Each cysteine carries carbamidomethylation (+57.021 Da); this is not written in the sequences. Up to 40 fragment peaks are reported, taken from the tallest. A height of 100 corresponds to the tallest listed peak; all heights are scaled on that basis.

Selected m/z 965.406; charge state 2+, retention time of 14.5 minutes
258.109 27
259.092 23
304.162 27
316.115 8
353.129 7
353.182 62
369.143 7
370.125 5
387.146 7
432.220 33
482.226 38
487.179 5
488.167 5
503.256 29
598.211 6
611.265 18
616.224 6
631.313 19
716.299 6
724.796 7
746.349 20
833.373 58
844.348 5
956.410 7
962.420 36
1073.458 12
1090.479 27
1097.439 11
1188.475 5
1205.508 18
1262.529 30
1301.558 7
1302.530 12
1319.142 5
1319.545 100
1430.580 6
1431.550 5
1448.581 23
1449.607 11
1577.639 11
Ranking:
- [Gln->pyro-Glu]-QLQEEGGDQESDQAQER [very strong]
Mods: cyclisation to pyroglutamate on the N-terminus
Calculated mass: 1928.7984 Da
Share of listed intensity explained: 90%
Backbone bonds with an ion: 13 of 16
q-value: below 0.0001
Species: Myxococcus xanthus
Observed mass: 1928.797 Da
What each peak is:
ion	m/z
int. QE	258.11
int. EE	259.09
y2	304.16
int. EEG	316.12
b3	353.18
y3	432.22
b4	482.23
y4	503.26
b5	611.27
y5	631.31
y13++	724.80
y6	746.35
y7	833.37
y15-H2O++	844.35
p-H2O++	956.41
y8	962.42
y9-NH3	1073.46
y9	1090.48
b10	1097.44
y10-NH3	1188.48
y10	1205.51
y11	1262.53
y12-NH3	1302.53
y12	1319.55
y13-H2O	1430.58
y13-NH3	1431.55
y13	1448.58
y14	1577.64

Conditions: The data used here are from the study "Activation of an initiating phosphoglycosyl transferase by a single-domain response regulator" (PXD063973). Organism: Myxococcus xanthus DK 1622. Recorded for this sample: strain: DK1622 background; material: cells. Proteolysis: trypsin. Mass spectrometer Orbitrap Exploris 480, fragmentation HCD.